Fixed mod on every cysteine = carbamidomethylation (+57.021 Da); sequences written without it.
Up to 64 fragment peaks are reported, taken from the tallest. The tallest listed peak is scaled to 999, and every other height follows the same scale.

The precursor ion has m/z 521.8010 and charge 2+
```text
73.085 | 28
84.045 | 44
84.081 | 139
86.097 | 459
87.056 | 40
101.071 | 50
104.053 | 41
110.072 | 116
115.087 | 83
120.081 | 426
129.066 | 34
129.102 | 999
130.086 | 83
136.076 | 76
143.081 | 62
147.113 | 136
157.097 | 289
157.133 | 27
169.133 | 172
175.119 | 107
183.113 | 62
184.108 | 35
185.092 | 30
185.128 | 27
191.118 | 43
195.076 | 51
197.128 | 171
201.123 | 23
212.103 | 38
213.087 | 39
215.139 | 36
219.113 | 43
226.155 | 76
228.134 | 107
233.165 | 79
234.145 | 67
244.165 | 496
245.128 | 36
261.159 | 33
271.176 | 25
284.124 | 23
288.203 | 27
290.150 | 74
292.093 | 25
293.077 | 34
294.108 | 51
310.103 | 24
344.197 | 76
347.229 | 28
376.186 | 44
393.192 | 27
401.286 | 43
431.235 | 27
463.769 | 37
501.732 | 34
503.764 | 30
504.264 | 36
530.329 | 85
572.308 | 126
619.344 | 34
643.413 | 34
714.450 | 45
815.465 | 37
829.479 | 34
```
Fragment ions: immonium K-NH3 at 84.081 | immonium L/I at 86.097 | a2 at 101.071 | immonium F at 120.081 | b2 at 129.066 | y1-H2O at 129.102 | y1-NH3 at 130.086 | y1 at 147.113 | y2-H2O at 226.155 | b3 at 228.134 | y2 at 244.165 | internal PVF at 344.197 | internal FID at 376.186 | internal PVFID at 572.308 | y5 at 619.344 | y7 at 815.465
Top hit: AGVPVFIDPK, firm
Chemical formula: C50H79N11O13
Theoretical neutral mass: 1041.5859 Da
Error: +1.5 ppm
Explained intensity: 56%
Bonds covered: 5 of 9
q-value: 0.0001
Protein: Bifunctional protein HldE (hldE, B6ELZ7)
Protein positions: 170-179
Species: Aliivibrio salmonicida

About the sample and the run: Sampled organism(s): Aliivibrio salmonicida LFI1238. Sample details: strain: LFI1238; medium: minimal medium with 1% beta-chitin as sole carbon source; time: mid-exponential phase. Proteins were digested with trypsin. MS instrument: Q Exactive | fragmentation: HCD.